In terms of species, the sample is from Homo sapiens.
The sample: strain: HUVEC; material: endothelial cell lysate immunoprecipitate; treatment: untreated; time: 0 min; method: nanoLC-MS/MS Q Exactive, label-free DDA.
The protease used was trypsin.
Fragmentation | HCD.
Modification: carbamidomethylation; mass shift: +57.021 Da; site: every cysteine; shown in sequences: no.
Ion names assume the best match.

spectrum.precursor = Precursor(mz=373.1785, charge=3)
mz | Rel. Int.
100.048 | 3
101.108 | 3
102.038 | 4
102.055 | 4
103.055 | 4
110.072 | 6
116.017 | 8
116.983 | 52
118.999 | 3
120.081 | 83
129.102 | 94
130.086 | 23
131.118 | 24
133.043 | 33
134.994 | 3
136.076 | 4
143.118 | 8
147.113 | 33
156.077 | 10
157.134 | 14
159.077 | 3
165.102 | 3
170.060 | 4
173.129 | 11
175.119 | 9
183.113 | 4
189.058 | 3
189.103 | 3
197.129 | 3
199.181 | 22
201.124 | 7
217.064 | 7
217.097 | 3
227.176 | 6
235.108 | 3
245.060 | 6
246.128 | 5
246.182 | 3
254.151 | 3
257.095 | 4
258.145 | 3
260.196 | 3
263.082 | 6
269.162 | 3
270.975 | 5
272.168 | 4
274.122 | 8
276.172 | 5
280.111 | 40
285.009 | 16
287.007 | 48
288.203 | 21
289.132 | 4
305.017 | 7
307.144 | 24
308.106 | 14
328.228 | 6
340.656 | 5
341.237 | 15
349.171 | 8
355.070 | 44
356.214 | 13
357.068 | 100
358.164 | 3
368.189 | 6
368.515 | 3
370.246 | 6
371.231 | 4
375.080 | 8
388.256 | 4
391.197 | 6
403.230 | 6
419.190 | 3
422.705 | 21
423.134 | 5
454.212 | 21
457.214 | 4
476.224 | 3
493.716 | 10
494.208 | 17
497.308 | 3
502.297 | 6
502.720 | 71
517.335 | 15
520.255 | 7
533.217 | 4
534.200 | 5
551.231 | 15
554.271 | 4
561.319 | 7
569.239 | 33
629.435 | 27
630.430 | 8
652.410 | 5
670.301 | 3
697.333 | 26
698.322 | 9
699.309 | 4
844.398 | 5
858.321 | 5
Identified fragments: 147.113 is y1 +K | 307.144 is y2 +C | 454.212 is y3 +F | 569.239 is y4 +D | 697.333 is y5 +K | 349.171 is y5²⁺ | 844.398 is y6 +F | 422.705 is y6²⁺ | 502.720 is y7²⁺ +C | 274.122 is b2 +LC | 129.102 is y1-H2O | 130.086 is y1-NH3 | 289.132 is y2-H2O | 551.231 is y4-H2O | 340.656 is y5-NH3²⁺ | 493.716 is y7-H2O²⁺ | 494.208 is y7-NH3²⁺ | 246.128 is a2 | 391.197 is internal FKD | 423.134 is internal DFC | 101.108 is imm K | 120.081 is imm F | 133.043 is imm C(cam)
Ranking:
#1 LCFKDFCK (0.99)
PTMs: only the fixed ones | Elemental formula: C50H76N12O13S2 | Precursor error: +3.6 ppm | Intensity explained: 42% | Protein match: Dedicator of cytokinesis protein 6 (DOCK6, Q96HP0) | Taxon: Homo sapiens | Residues whose order the peaks leave open: none